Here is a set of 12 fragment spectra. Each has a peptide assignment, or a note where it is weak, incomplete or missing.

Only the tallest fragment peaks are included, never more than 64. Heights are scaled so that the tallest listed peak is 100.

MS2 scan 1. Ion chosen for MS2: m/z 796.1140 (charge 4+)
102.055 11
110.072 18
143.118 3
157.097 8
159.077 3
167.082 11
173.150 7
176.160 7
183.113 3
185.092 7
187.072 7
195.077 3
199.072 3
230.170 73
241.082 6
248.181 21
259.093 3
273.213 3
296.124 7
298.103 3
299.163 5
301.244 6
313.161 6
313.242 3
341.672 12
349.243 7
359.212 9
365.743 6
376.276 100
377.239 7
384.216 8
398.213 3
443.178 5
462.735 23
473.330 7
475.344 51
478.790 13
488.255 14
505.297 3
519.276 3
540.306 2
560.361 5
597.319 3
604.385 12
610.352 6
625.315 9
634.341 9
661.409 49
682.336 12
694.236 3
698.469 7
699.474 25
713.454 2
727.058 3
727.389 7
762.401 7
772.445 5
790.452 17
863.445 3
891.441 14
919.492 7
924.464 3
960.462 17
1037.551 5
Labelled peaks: nothing assigned
Peptide call: not identified
Neutral mass: 3180.427 Da

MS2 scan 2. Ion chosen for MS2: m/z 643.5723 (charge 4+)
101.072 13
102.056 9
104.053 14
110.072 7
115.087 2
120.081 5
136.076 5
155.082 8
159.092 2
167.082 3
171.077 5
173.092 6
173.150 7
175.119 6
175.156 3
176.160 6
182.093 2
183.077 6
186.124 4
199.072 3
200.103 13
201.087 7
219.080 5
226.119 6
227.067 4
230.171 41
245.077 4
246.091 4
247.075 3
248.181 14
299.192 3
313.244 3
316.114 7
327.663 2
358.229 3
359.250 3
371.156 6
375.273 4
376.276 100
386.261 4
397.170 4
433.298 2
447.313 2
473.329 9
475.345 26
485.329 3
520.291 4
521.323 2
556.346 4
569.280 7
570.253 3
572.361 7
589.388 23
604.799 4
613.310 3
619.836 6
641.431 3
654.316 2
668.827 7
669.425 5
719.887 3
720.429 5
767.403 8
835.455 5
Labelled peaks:
y1	376.276
y2	475.345
y3	589.388
y4	720.429
y5	835.455
b1	397.170
b3	654.316
b3++	327.663
b4	767.403
b8++	569.280
b9++	604.799
b10++	668.827
y1-NH3	359.250
y3-NH3	572.361
b3-H3PO4	556.346
b4-H3PO4	669.425
b8-H3PO4++	520.291
b10-H3PO4++	619.836
int. PG	155.082
int. AE-CO	173.092
int. AE-H2O	183.077
int. AQ	200.103
int. AE	201.087
int. DM-CO	219.080
int. ED-H2O	227.067
int. ED	245.077
int. MN	246.091
int. DM	247.075
int. AED	316.114
int. PGTD	371.156
int. PGTDAQ	570.253
immonium Q	101.072
immonium E	102.056
immonium M	104.053
intact tag	230.171
Peptide call: (tmt)-S(ph)TRIPGTDAQAQAEDMNVK(tmt) via the M+1 peak 0.90; or (tmt)-ST(ph)RIPGTDAQAQAEDMNVK(tmt) via the M+1 peak 0.05
Modified residues: a TMT 6/10/11-plex tag on the N-terminus, phosphorylation on S1 and a TMT 6/10/11-plex tag on K19; Matched intensity: 75%; Neutral mass: 2570.260 Da (M+1 peak)

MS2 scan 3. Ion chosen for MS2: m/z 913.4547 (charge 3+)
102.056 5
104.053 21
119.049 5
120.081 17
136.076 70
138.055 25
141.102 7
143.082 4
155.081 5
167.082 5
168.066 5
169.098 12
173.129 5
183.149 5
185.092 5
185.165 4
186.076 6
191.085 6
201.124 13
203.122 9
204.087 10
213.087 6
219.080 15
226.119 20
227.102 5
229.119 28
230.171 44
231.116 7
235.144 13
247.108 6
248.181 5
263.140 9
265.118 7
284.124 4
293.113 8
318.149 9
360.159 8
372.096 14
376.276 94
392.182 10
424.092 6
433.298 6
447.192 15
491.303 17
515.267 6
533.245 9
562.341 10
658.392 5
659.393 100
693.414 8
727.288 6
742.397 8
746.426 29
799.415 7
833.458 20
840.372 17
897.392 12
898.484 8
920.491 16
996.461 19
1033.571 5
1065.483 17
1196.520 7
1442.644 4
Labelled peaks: nothing assigned
Peptide call: not identified
Neutral mass: 2737.342 Da

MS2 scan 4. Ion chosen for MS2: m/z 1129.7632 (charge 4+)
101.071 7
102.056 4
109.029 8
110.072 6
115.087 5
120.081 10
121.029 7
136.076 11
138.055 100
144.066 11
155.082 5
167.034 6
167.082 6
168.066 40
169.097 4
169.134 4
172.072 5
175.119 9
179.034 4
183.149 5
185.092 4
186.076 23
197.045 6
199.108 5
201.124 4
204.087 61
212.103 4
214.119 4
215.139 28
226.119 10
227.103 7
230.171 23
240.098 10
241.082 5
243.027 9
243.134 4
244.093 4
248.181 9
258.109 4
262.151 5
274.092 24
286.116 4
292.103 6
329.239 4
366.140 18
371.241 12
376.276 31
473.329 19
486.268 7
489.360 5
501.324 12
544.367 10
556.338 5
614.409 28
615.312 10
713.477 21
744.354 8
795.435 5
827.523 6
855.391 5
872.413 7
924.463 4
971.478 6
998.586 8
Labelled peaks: nothing assigned
Peptide call: no peptide assigned
Neutral mass: 4515.024 Da

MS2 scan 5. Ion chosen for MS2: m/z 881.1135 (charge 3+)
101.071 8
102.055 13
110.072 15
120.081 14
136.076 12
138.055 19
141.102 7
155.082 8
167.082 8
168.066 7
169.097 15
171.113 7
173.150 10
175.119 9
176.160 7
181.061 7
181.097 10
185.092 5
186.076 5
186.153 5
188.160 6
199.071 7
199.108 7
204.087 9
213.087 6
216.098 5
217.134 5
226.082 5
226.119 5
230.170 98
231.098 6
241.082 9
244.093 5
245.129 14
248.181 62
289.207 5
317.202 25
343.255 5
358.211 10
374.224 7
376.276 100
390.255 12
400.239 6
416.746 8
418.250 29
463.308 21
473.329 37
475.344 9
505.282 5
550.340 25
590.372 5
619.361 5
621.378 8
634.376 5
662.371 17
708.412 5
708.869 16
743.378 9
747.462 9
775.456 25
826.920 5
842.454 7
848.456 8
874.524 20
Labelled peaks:
y1	376.276
y3	619.361
y5++	416.746
y10++	708.869
b1	317.202
b2	418.250
b4	662.371
b5	775.456
b6	874.524
y11-H3PO4++	743.378
b2-H2O	400.239
a1	289.207
a2	390.255
a4	634.376
a5	747.462
prec-H3PO4+++	848.456
int. PFI	358.211
immonium Q	101.071
immonium E	102.055
immonium F	120.081
intact tag	230.170
Peptide call: (tmt)-STPFIVPSS(ph)PTEQEGRQDK(tmt) 0.90; or (tmt)-STPFIVPS(ph)SPTEQEGRQDK(tmt) 0.05
Modified residues: a TMT 6/10/11-plex tag on the N-terminus, phosphorylation on S9 and a TMT 6/10/11-plex tag on K19; Matched intensity: 50%; Neutral mass: 2640.319 Da

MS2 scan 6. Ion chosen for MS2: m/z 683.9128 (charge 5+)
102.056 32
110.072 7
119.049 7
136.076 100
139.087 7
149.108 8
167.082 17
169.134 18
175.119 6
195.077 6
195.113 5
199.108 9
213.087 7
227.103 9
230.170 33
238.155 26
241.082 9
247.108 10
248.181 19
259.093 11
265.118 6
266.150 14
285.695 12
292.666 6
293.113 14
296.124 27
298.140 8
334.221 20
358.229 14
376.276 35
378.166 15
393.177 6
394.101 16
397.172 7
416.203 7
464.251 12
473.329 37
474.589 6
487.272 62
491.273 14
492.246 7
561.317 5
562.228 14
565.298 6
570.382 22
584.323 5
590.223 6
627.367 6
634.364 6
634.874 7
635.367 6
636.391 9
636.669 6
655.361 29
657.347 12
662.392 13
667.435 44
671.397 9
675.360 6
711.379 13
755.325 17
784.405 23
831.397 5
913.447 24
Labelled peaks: nothing assigned
Peptide call: none found
Neutral mass: 3414.528 Da

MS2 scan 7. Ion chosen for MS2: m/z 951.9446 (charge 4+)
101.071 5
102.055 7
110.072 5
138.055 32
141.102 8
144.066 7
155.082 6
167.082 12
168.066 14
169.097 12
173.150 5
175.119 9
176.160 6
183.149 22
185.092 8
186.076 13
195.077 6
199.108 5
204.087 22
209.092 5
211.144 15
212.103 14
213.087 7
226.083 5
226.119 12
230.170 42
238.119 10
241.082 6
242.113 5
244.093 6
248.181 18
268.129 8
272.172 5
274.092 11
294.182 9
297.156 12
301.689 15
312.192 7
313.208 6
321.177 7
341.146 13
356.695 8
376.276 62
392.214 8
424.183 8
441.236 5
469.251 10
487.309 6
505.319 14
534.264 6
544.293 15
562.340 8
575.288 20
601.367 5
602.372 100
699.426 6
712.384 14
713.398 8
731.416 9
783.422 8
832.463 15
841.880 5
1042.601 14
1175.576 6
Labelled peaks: nothing assigned
Peptide call: unidentified
Neutral mass: 3803.749 Da

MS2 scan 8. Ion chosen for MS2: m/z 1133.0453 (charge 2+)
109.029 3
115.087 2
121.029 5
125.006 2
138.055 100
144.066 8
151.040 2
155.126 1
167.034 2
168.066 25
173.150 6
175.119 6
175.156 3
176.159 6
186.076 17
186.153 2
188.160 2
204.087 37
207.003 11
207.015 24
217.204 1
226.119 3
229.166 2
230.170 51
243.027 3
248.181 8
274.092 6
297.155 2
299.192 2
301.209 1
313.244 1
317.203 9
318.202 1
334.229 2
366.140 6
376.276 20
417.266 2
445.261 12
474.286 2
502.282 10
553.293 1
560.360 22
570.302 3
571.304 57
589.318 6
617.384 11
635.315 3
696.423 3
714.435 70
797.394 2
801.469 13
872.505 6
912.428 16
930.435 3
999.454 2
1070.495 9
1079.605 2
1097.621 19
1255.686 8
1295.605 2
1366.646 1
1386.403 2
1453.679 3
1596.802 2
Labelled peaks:
y1	376.276
y3	560.360
y4	617.384
y5	714.435
y6	801.469
y7	872.505
y9	1097.621
y11	1255.686
y14	1596.802
b1	317.203
b2	445.261
b3	502.282
y5-H2O	696.423
y9-H2O	1079.605
b4-H3PO4	571.304
b6-H3PO4	797.394
b7-H3PO4	912.428
b8-H3PO4	999.454
b9-H3PO4	1070.495
b11-H3PO4	1295.605
b12-H3PO4	1366.646
b13-H3PO4	1453.679
a2	417.266
a3	474.286
int. PQ	226.119
int. APQ	297.155
intact tag	230.170
b1 13C	318.202
Peptide call: (tmt)-SQGS(ph)PEDSAPQASPGPSK(tmt) 0.98
Modified residues: a TMT 6/10/11-plex tag on the N-terminus, phosphorylation on S4 and a TMT 6/10/11-plex tag on K18; Matched intensity: 53%; Neutral mass: 2264.076 Da

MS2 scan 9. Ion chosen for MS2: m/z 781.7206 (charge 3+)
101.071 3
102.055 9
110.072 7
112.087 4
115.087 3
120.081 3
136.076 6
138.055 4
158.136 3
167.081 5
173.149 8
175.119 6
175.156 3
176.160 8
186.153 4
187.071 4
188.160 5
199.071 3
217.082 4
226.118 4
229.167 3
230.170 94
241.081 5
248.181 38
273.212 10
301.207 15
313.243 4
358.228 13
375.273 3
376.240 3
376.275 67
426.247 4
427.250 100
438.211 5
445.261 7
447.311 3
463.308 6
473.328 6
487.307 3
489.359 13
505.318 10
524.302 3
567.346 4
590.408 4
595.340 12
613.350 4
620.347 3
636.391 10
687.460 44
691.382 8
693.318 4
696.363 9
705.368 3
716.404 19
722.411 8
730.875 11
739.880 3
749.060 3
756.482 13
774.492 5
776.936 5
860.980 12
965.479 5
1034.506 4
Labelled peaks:
y1	376.275
y2	489.359
y3	590.408
y4	687.460
b1	301.207
b2	358.228
b5	693.318
y5-H3PO4	756.482
y12-H3PO4++	776.936
y14-H3PO4++	860.980
b3-H3PO4	427.250
b4-H3PO4	524.302
b5-H3PO4	595.340
b12-H3PO4++	696.363
a1	273.212
prec-H3PO4+++	749.060
immonium R-NH3	112.087
intact tag	230.170
Peptide call: (tmt)-AGS(ph)PAPSNRLNDS(ph)PTLK(tmt) 0.90; or (tmt)-AGS(ph)PAPS(ph)NRLNDSPTLK(tmt) 0.05
Modified residues: a TMT 6/10/11-plex tag on the N-terminus, phosphorylation on S3, phosphorylation on S13 and a TMT 6/10/11-plex tag on K17; Matched intensity: 60%; Neutral mass: 2342.140 Da

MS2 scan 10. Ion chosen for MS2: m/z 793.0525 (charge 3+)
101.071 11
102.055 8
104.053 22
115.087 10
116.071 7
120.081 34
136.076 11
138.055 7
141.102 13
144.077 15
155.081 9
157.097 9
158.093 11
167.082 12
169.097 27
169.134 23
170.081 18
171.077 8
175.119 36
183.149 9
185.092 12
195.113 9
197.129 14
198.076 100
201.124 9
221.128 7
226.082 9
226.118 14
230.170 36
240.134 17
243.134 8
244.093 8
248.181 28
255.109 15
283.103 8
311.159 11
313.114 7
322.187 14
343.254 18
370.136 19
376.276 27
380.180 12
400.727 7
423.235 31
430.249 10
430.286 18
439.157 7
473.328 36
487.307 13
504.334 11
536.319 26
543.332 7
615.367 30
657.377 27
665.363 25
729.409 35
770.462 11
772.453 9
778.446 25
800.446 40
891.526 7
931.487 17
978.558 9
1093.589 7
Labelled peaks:
y1	175.119
y2	322.187
y3	423.235
y4	536.319
y5	665.363
y6	778.446
y7	891.526
y8	978.558
y9	1093.589
b1	343.254
b2	430.286
b3	487.307
b4	615.367
b5	729.409
b6	800.446
b7	931.487
y1-NH3	158.093
a6	772.453
immonium Q	101.071
immonium E	102.055
immonium M	104.053
immonium F	120.081
intact tag	230.170
Peptide call: (tmt)-LSGQNAMGS(ph)QDSLLEITFR via the M+1 peak 0.98
Modified residues: a TMT 6/10/11-plex tag on the N-terminus and phosphorylation on S9; Matched intensity: 43%; Neutral mass: 2376.136 Da (M+1 peak)

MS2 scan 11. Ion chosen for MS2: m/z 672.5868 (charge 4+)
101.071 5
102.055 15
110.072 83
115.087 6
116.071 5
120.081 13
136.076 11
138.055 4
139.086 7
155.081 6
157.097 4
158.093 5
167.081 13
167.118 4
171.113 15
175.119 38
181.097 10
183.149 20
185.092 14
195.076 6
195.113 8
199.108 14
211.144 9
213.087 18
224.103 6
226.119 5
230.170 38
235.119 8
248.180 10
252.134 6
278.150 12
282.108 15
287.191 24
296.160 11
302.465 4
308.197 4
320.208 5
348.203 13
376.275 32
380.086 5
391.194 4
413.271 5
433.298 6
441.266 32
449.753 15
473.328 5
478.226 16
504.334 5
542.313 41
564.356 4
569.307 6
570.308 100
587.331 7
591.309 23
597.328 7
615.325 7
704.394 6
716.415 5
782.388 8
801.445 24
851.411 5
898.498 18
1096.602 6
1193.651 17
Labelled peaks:
y1	175.119
y3	391.194
y4	478.226
y5	591.309
y5++	296.160
y6	704.394
y7	801.445
y8	898.498
y8++	449.753
y10	1096.602
y11	1193.651
y11++	597.328
b1	287.191
b3	441.266
b4	570.308
b6	782.388
y1-NH3	158.093
b7-H3PO4	851.411
a3	413.271
a4	542.313
int. PG	155.081
int. PP-CO	167.118
int. PT-CO	171.113
int. PT-H2O	181.097
int. PL-CO	183.149
int. PD-CO	185.092
int. PP	195.113
int. PT	199.108
int. PL	211.144
int. PD	213.087
int. HP	235.119
int. PPI	308.197
int. PLH	348.203
int. PDS(ph)	380.086
immonium E	102.055
immonium H	110.072
intact tag	230.170
Peptide call: (tmt)-GPGEPDS(ph)PTPLHPPTPPILSTDR 0.75; or (tmt)-GPGEPDSPT(ph)PLHPPTPPILSTDR 0.20
Neutral mass: 2686.318 Da

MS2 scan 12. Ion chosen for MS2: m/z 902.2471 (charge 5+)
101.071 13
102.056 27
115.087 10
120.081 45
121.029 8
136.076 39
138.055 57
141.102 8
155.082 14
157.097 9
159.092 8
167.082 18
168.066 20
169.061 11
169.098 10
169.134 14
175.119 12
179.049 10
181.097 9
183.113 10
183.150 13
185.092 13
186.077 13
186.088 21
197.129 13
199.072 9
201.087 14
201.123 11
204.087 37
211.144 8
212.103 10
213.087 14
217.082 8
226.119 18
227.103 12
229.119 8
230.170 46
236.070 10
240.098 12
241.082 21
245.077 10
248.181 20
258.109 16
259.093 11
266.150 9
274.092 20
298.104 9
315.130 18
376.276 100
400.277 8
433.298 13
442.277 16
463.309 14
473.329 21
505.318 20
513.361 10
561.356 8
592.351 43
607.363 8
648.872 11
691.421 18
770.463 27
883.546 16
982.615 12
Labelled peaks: nothing assigned
Peptide call: unknown
Neutral mass: 4506.199 Da

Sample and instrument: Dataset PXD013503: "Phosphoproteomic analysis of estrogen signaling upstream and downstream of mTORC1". Sample from Homo sapiens. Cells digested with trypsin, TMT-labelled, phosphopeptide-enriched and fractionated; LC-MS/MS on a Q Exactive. Spectrometer: Q Exactive.